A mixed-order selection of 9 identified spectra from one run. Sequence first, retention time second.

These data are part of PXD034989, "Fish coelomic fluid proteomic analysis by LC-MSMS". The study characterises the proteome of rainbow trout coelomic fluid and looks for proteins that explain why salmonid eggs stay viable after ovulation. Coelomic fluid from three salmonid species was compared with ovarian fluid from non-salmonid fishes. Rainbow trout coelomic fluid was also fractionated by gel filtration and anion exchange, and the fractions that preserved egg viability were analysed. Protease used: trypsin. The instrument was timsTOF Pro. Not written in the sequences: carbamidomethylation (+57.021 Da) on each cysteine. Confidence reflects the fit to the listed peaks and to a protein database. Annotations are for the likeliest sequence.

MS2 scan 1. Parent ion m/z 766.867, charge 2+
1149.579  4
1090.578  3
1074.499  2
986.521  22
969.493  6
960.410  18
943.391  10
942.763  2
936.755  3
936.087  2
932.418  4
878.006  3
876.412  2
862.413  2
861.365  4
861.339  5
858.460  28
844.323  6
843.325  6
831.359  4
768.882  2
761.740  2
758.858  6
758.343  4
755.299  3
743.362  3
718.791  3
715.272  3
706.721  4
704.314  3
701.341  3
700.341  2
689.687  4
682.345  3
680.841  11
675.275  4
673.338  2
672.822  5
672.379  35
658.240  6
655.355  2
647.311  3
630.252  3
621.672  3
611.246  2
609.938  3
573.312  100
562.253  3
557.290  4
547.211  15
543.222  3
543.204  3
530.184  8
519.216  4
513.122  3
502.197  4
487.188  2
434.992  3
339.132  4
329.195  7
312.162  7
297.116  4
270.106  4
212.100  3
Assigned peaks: 329.20: y3 +PGR, 573.31: y5 +PF, 672.38: y6 +V, 858.46: y7 +W, 986.52: y8 +Q, 1149.58: y9 +Y, 680.84: y11 2+ +PN, 270.11: b3 +DGP, 547.21: b5 +NY, 675.28: b6 +Q, 861.37: b7 +W, 960.41: b8 +V, 312.16: y3-NH3, 655.36: y6-NH3, 969.49: y8-NH3, 530.18: b5-NH3, 658.24: b6-NH3, 844.32: b7-NH3, 943.39: b8-NH3, 519.22: a5, 932.42: a8, 758.34: precursor-NH3 2+
Peptide matches:
#1 DGPNYQWVPFPGR (confident)
Elution time: 73.4 minutes

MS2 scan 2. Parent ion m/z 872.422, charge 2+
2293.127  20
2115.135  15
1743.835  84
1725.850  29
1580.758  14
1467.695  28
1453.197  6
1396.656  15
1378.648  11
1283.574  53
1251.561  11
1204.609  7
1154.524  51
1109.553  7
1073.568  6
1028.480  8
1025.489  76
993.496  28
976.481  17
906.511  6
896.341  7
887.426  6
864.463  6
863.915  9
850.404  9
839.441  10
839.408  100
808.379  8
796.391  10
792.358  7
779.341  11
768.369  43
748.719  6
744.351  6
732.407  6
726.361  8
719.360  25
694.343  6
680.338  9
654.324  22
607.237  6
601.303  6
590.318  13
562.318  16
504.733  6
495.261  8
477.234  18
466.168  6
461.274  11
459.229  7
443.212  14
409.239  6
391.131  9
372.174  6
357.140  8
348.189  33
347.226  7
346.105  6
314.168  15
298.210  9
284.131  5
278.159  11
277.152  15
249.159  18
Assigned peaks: 347.23: y3 +SIK, 654.32: y5 +CF, 768.37: y6 +N, 839.41: y7 +A, 1025.49: y8 +W, 1154.52: y9 +E, 1283.57: y10 +E, 1396.66: y11 +L, 1467.70: y12 +A, 1580.76: y13 +I, 277.15: b2 +YI, 348.19: b3 +A, 461.27: b4 +L, 590.32: b5 +E, 719.36: b6 +E, 976.48: b8 +WA, 504.73: y8-NH3 2+, 1378.65: y11-H2O, 887.43: b7-H2O, 249.16: a2, 562.32: a5, 863.92: precursor-NH3 2+, 1743.84: precursor, 298.21: internal IAL, 314.17: internal ALE, 372.17: internal LEE, 443.21: internal ALEE
Peptide matches:
#1 YIALEEWANCFSIK (confident)
Elution time: 87.1 minutes

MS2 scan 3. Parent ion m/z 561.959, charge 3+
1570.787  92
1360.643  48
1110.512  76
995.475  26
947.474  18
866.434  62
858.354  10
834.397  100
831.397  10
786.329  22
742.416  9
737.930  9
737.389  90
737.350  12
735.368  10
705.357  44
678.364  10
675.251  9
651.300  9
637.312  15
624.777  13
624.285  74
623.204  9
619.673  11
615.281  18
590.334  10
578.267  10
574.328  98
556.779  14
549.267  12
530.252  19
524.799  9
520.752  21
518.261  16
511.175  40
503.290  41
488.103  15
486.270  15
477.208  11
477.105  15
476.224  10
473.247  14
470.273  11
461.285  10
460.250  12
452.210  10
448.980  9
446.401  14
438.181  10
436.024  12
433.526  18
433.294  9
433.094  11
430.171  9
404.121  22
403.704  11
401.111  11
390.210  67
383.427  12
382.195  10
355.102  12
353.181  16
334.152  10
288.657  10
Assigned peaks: 390.21: y3 +QSR, 503.29: y4 +L, 574.33: y5 +A, 737.39: y6 +Y, 866.43: y7 +E, 995.48: y8 +E, 1110.51: y9 +D, 624.29: y10 2+ +H, 1360.64: y11 +L, 1570.79: y13 +PI, 947.47: b8, 486.27: y4-NH3, 615.28: y10-H2O 2+, 461.29: internal PILH, 511.18: internal HDEE, 705.36: internal PILHDE
Peptide matches:
#1 LPILHDEEYALQSR (confident)
Elution time: 54.2 minutes

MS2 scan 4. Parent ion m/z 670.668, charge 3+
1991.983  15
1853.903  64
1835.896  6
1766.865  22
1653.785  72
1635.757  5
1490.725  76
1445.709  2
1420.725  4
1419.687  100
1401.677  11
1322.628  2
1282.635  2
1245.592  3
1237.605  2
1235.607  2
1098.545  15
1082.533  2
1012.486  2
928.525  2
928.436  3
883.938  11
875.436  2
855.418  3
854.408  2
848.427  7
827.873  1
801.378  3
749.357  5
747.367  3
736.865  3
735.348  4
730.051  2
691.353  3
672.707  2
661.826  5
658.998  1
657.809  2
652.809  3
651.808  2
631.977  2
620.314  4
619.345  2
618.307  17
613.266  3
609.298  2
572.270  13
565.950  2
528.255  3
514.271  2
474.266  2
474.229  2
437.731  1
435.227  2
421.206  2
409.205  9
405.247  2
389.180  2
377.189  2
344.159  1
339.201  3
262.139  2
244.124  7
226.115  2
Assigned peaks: 262.14: y2 +DK, 409.21: y3 +F, 572.27: y4 +Y, 928.44: y7 +QEV, 1098.55: y9 +GL, 1235.61: y10 +H, 618.31: y10 2+, 1322.63: y11 +S, 661.83: y11 2+, 1419.69: y12 +P, 1490.73: y13 +A, 1653.79: y14 +Y, 1766.87: y15 +L, 883.94: y15 2+, 1853.90: y16 +S, 609.30: y10-H2O 2+, 652.81: y11-H2O 2+, 1401.68: y12-H2O, 736.87: y13-H2O 2+, 1835.90: y16-H2O, 226.12: b3-H2O, 339.20: b4-H2O, 1420.73: b14-H2O, 620.31: internal PSHGLQ
Peptide matches:
#1 GVSLYAPSHGLQEVYFDK (confident)
Elution time: 67.3 minutes

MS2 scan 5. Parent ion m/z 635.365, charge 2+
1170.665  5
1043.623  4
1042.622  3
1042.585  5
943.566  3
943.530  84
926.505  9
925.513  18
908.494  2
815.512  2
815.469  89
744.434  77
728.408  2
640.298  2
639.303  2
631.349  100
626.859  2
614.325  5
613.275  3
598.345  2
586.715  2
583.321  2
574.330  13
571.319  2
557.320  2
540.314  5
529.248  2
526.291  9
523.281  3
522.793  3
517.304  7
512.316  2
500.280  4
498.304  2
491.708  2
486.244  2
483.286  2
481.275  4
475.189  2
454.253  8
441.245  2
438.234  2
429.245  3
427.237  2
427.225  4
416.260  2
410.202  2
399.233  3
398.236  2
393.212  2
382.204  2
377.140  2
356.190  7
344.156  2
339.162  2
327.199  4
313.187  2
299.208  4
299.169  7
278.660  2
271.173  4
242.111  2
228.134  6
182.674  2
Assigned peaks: 416.26: y4, 517.30: y5 +T, 574.33: y6 +G, 631.35: y7 +G, 744.43: y8 +L, 815.47: y9 +A, 943.53: y10 +Q, 1042.59: y11 +V, 557.32: y12 2+ +A, 1170.67: y13 +G, 228.13: b3 +VGA, 327.20: b4 +V, 526.29: b6 +QA, 271.17: y2-NH3, 399.23: y4-NH3, 500.28: y5-NH3, 614.33: y7-NH3, 925.51: y10-H2O, 926.51: y10-NH3, 438.23: b5-NH3, 299.21: a4, 498.30: a6, 626.86: precursor-NH3 2+, 299.17: internal AVQ, 313.19: internal QAL, 356.19: internal GAVQ
Peptide matches:
#1 VGAVQALGGTGALR (confident)
Elution time: 43.7 minutes

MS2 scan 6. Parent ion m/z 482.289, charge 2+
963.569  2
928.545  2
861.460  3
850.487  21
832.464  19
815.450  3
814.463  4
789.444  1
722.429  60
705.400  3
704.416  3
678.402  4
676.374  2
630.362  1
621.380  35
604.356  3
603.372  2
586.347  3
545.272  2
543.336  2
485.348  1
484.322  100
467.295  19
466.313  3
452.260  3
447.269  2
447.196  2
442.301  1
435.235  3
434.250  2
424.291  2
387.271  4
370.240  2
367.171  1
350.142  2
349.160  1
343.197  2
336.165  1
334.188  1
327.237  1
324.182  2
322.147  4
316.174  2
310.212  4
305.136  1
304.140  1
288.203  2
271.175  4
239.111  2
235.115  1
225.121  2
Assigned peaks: 288.20: y2 +LR, 387.27: y3 +V, 484.32: y4 +P, 621.38: y5 +H, 722.43: y6 +T, 850.49: y7 +Q, 343.20: b3 +IQT, 676.37: b6 +HPV, 271.18: y2-NH3, 370.24: y3-NH3, 466.31: y4-H2O, 467.30: y4-NH3, 604.36: y5-NH3, 704.42: y6-H2O, 705.40: y6-NH3, 225.12: b2-NH3, 963.57: precursor, 239.11: internal TH, 310.21: internal PVL, 334.19: internal HPV, 336.17: internal THP, 349.16: internal QTH-H2O, 367.17: internal QTH, 435.24: internal THPV, 447.27: internal HPVL
Peptide matches:
#1 IQTHPVLR (confident)
Elution time: 10.0 minutes

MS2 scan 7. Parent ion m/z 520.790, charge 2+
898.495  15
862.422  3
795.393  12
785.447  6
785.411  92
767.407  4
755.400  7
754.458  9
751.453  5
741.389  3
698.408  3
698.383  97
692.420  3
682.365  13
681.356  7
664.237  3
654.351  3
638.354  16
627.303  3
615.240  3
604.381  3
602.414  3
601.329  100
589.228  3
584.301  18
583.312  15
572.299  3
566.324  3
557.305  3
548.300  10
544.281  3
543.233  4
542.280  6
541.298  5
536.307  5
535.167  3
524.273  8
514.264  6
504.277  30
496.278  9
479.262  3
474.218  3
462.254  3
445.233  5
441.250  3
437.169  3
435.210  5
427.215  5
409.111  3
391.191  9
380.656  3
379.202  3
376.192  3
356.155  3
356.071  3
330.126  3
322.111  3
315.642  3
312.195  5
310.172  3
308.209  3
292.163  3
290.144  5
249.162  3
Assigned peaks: 290.14: y2 +DR, 391.19: y3 +T, 504.28: y4 +L, 601.33: y5 +P, 698.38: y6 +P, 785.41: y7 +S, 898.50: y8 +I, 583.31: y5-H2O, 584.30: y5-NH3, 292.16: y5-H2O 2+, 681.36: y6-NH3, 767.41: y7-H2O, 427.22: internal PLTD
Peptide matches:
#1 AAISPPLTDR (confident)
Elution time: 32.7 minutes

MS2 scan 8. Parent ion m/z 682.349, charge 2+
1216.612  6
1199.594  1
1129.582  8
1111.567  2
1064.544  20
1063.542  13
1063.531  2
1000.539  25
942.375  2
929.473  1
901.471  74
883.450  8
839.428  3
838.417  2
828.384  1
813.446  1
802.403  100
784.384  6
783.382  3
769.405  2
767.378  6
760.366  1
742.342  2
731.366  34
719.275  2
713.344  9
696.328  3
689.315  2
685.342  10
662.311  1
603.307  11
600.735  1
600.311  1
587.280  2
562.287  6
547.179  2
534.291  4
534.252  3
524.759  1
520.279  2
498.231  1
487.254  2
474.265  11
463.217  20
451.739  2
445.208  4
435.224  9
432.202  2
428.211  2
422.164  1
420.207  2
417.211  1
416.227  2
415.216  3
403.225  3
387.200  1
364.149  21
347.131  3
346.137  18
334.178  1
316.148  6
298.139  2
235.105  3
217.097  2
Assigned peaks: 403.23: y3 +LDR, 474.27: y4 +A, 603.31: y5 +E, 731.37: y6 +Q, 802.40: y7 +A, 901.47: y8 +V, 1000.54: y9 +V, 1129.58: y10 +E, 1216.61: y11 +S, 235.11: b2 +FS, 364.15: b3 +E, 463.22: b4 +V, 562.29: b5 +V, 1111.57: y10-H2O, 1199.59: y11-NH3, 217.10: b2-H2O, 346.14: b3-H2O, 445.21: b4-H2O, 435.22: a4, 534.29: a5, 298.14: internal SEV-H2O, 316.15: internal SEV, 415.22: internal SEVV, 428.21: internal VAQE
Peptide matches:
#1 FSEVVAQEALDR (confident)
Elution time: 48.5 minutes

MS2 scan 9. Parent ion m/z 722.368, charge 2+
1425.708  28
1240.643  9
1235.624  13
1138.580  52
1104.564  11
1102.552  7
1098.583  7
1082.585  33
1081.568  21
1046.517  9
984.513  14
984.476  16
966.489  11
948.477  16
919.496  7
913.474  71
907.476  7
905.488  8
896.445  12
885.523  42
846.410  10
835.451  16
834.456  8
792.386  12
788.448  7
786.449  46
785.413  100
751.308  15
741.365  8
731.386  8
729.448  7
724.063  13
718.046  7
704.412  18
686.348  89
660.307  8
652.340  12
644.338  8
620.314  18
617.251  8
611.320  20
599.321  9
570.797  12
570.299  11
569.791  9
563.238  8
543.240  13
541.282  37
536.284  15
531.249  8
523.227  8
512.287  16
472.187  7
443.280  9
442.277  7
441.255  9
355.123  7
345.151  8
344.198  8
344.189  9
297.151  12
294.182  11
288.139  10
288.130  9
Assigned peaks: 294.18: y2 +FK, 441.26: y3 +F, 512.29: y4 +A, 599.32: y5 +S, 686.35: y6 +S, 785.41: y7 +V, 913.47: y8 +Q, 984.51: y9 +A, 1081.57: y10 +P, 541.28: y10 2+, 1138.58: y11 +G, 569.79: y11 2+, 620.31: y12 2+ +T, 531.25: b6, 896.45: y8-NH3, 966.49: y9-H2O, 611.32: y12-H2O 2+, 288.13: b3-H2O, 345.15: b4-H2O, 741.37: b8-NH3
Peptide matches:
#1 GFTGPAQVSSAFFK (confident)
Elution time: 69.5 minutes